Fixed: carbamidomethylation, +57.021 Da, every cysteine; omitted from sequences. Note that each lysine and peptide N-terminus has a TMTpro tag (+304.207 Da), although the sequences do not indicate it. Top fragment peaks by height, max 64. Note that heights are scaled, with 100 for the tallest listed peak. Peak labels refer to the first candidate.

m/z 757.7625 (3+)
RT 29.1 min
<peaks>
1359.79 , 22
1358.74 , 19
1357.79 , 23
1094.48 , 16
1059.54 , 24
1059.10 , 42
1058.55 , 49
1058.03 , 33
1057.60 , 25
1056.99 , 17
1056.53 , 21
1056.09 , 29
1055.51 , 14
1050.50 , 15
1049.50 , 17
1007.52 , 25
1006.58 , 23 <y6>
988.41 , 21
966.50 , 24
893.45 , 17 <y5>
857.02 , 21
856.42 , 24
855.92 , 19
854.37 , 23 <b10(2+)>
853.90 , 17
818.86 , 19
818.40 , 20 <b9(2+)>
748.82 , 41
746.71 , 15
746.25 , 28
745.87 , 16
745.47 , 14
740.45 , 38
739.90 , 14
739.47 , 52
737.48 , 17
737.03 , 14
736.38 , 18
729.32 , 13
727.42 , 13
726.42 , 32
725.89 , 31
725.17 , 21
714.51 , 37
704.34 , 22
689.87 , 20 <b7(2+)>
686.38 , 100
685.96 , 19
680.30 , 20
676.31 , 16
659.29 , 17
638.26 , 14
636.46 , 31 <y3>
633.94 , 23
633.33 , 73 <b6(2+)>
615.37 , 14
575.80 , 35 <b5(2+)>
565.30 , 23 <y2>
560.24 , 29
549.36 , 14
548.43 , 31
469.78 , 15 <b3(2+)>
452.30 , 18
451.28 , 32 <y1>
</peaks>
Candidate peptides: {"SKNPDDLQEANK": "99%"}
Error: -1.4 ppm
Share of listed intensity explained: 20%
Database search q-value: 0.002
Organism: Homo sapiens
Precursor neutral mass: 2270.266 Da

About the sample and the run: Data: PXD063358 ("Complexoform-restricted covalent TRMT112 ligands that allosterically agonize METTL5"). Species sampled: Homo sapiens. Chemical proteomic (activity-based protein profiling) study of bicyclopyrrolidine acrylamide stereoprobes to find proteins they engage stereoselectively in human cancer cells, leading to a TRMT112 ligand that acts only in the METTL5 complex. These runs are fractions of one TMT multiplex from protein-directed ABPP in Ramos cells pretreated with non-alkyne competitors or DMSO and then with stereomatched alkyne probes. The sample: strain: Ramos; material: cells; extract: streptavidin enrichment of probe-labelled proteins (protein-directed ABPP); method: TMT multiplex, MS3, Orbitrap; multiplexed conditions: DMSO or competitors FWG-1A, FWG-1B, FWG-2A, FWG-2B (50 µM, 3 h) followed by alkyne probes FWG-3A, FWG-3B, FWG-4A, FWG-4B (10 µM, 1 h); fraction: 06. Proteins were subjected to digestion with trypsin. The fragmentation method was CID. Fragment tolerance: 0.5 m/z.